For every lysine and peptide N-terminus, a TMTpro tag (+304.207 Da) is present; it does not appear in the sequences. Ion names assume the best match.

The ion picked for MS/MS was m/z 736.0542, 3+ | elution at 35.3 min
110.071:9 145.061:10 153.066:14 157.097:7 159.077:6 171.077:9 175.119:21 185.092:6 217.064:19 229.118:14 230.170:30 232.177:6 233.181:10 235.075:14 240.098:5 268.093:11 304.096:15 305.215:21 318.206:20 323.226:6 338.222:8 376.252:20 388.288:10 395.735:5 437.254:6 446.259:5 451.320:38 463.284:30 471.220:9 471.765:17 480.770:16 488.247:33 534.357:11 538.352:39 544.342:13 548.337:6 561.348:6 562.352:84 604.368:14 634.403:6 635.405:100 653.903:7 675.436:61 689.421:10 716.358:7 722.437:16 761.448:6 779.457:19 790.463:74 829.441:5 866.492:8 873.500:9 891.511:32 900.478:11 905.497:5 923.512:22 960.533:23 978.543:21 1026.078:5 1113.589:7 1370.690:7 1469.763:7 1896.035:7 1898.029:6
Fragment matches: 451.320 (y1) | 538.352 (y2) | 635.405 (y3) | 318.206 (y3++) | 722.437 (y4) | 779.457 (y5) | 866.492 (y6) | 923.512 (y7) | 376.252 (b1) | 463.284 (b2) | 562.352 (b3) | 675.436 (b4) | 790.463 (b5) | 891.511 (b6) | 978.543 (b7) | 761.448 (y5-H2O) | 905.497 (y7-H2O) | 544.342 (b3-H2O) | 873.500 (b6-H2O) | 960.533 (b7-H2O) | 534.357 (a3) | 145.061 (internal-GS) | 157.097 (internal-SP-CO) | 159.077 (internal-SA) | 185.092 (internal-SP) | 217.064 (internal-SM[Oxidation]-H2O) | 229.118 (internal-LD) | 235.075 (internal-SM[Oxidation]) | 305.215 (intact tag)
Rank 1: ASVLDTSM[Oxidation]SAGSGSPSK [99%]
Molecular formula: C79[13C]14H158N20[15N]4O34S; Calculated monoisotopic mass: 2205.1444 Da; Error: -1.6 ppm; Matched intensity: 68%; Backbone bonds with an ion: 14 of 16; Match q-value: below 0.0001; Protein: LIM and calponin homology domains-containing protein 1 (LIMCH1, Q9UPQ0); Protein positions: 510-526; Observed mass: 2205.141 Da; Residues whose order the peaks leave open: M8-A10

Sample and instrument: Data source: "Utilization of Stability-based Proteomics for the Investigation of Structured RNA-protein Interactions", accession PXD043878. Species of origin: Homo sapiens. Sample conditions: strain: LNCaP; material: nuclear lysate. Proteins were cut into peptides with trypsin. Fragmentation: HCD; instrument: Orbitrap Exploris 480.